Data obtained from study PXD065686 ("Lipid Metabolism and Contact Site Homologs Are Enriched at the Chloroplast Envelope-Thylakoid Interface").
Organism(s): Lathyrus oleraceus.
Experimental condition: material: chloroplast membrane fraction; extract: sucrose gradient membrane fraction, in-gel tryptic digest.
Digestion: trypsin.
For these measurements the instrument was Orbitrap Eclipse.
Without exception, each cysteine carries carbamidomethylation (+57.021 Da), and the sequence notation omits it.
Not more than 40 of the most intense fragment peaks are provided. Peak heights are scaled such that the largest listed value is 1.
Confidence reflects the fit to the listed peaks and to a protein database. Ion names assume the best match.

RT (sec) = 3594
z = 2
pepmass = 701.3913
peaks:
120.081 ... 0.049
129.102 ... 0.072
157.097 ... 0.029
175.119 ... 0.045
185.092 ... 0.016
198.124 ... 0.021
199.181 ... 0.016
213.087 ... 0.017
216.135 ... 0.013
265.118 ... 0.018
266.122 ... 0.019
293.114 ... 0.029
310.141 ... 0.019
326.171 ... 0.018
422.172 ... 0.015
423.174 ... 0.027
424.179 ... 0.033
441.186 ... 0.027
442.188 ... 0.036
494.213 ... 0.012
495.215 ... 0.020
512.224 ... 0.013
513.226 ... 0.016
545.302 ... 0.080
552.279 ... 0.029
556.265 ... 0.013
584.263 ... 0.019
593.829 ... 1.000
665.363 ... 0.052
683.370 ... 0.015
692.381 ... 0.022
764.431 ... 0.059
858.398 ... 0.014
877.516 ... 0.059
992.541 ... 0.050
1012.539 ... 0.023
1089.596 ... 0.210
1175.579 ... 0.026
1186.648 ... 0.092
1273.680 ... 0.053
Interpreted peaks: 175.119 y1; 552.279 y4; 665.363 y5; 764.431 y6; 877.516 y7; 992.541 y8; 1089.596 y9; 545.302 y9^2+; 1186.648 y10; 593.829 y10^2+; 1273.680 y11; 216.135 b2; 198.124 b2-H2O; 692.381 precursor-H2O^2+; 157.097 SP-CO internal; 185.092 SP internal; 213.087 PD internal; 310.141 PPD internal; 326.171 PDI internal
Proposed peptide: KSPPDIVLYVDR
Estimated confidence: confident, 99%
Modified residues: none; Theoretical neutral mass: 1400.7664 Da; Precursor error: +1.2 ppm; Explained intensity: 79%; Bond coverage: 9 of 11; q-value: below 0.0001; Neutral mass: 1400.768 Da; Stretches of unproven order: Y9-D11